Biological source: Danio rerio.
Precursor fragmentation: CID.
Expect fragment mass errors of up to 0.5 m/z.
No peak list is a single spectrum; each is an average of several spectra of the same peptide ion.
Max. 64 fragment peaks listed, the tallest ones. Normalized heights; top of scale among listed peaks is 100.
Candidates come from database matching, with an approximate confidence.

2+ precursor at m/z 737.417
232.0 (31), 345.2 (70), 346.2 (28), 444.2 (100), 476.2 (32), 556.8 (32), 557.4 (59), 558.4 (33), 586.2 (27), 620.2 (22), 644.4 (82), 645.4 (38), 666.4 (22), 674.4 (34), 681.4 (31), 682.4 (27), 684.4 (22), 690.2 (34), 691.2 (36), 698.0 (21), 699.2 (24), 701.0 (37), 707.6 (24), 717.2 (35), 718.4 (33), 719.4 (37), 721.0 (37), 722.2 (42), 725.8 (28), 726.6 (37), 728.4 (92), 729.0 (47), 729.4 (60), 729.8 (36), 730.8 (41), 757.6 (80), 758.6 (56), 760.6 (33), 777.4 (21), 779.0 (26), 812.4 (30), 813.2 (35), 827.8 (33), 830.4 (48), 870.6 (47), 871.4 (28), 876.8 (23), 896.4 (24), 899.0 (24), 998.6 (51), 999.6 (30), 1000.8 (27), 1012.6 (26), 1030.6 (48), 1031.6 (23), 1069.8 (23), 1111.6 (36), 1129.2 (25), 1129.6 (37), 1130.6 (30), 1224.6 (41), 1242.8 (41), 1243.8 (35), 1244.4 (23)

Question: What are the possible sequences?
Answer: TDSTAQLLSLVIGR
How sure: very high

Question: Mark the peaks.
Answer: y2 (232.0), y3 (345.2), y4 (444.2), y5 (557.4), y6 (644.4), y7 (757.6), y8 (870.6), y9 (998.6), y10 (1069.8), b5 (476.2), b8 (830.4), b10 (1030.6), b11 (1129.6), b12 (1242.8), b6-18 (586.2), b8-18 (812.4), b10-18 (1012.6), b11-18 (1111.6), prec-18^2 (728.4), y6 isotope (645.4), y8 isotope (871.4), y9 isotope (999.6), b10 isotope (1031.6), b11 isotope (1130.6), b12 isotope (1243.8)

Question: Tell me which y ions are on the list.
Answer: y2, y3, y4, y5, y6, y7, y8, y9 and y10.

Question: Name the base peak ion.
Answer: The signal at m/z 444.2 corresponds to y4, namely the last 4 residues (VIGR), charge 1+.